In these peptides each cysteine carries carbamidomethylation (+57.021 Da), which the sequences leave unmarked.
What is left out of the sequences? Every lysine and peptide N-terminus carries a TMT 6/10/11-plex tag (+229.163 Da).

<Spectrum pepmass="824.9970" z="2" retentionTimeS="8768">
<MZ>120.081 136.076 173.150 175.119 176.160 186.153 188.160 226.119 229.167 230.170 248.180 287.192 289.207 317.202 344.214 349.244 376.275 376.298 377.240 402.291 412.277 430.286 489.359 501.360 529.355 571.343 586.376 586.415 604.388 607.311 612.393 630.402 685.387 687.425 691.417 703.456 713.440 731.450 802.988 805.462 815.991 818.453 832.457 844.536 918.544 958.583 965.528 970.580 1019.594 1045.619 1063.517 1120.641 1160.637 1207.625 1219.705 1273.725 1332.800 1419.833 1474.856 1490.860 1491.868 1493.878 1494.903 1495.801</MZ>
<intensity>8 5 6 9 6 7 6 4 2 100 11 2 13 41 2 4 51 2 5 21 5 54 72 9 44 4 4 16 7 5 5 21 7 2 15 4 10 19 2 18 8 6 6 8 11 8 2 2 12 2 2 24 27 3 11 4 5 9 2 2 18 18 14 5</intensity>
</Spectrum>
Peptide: SLVTTLNSDLK
P(correct): 99%
Modified residues: only the fixed ones
Intensity explained: 75%
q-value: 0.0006
Protein: Apolipoprotein B-100 (APOB, P04114)
Position in protein: 1792-1802
Protein's organism: Homo sapiens
Precursor neutral mass: 1647.979 Da
Stretches of unproven order: none
Interpreted peaks: 230.170 -> tag ion; 289.207 -> a1; 317.202 -> b1; 376.275 -> y1; 402.291 -> a2; 412.277 -> b2-H2O; 430.286 -> b2; 489.359 -> y2; 501.360 -> a3; 529.355 -> b3; 586.376 -> y3-H2O; 604.388 -> y3; 612.393 -> b4-H2O; 630.402 -> b4; 691.417 -> y4; 703.456 -> a5; 713.440 -> b5-H2O; 731.450 -> b5; 805.462 -> y5; 815.991 -> p-H2O++; 844.536 -> b6; 918.544 -> y6; 958.583 -> b7; 1019.594 -> y7; 1045.619 -> b8; 1120.641 -> y8; 1160.637 -> b9; 1219.705 -> y9; 1273.725 -> b10; 1332.800 -> y10

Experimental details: Taxon: Homo sapiens. Sample details: material: lung tissue; clinical group: never-smoker lung adenocarcinoma without EGFR or ALK alteration; extract: tryptic peptides, high-pH reversed-phase fraction, global proteome; fraction: 10. Enzyme: trypsin. The instrument in this experiment was Q Exactive; ions were fragmented by HCD.